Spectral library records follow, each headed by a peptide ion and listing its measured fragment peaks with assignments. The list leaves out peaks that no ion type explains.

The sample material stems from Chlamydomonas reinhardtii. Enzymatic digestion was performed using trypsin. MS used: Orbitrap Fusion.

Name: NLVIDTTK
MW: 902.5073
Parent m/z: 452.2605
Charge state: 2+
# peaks
72.081  230 imm V / 74.060  41 imm T / 84.081  53 imm K-NH3 / 86.097  537 imm L/I /
87.056  78 a1 / 88.040  179 imm D / 129.102  103 y1-H2O / 130.086  54 y1-NH3 /
147.112  98 y1 / 185.164  104 int. LV-CO / 200.139  999 a2 / 201.123  43 int. ID-CO /
211.107  23 b2-NH3 / 213.159  60 int. LV / 217.081  21 int. DT / 228.133  215 b2 /
229.117  31 int. ID / 230.150  32 y2-H2O / 248.160  125 y2 / 310.173  19 b3-NH3 /
312.156  19 int. IDT-H2O / 327.201  86 b3 / 328.187  30 int. VID / 330.164  20 int. IDT /
349.207  187 y3 / 429.232  24 int. VIDT / 446.224  52 y4-H2O / 464.234  217 y4 /
559.307  44 y5-H2O / 577.317  403 y5 / 658.374  33 y6-H2O / 676.385  449 y6
How sure: secure, 99%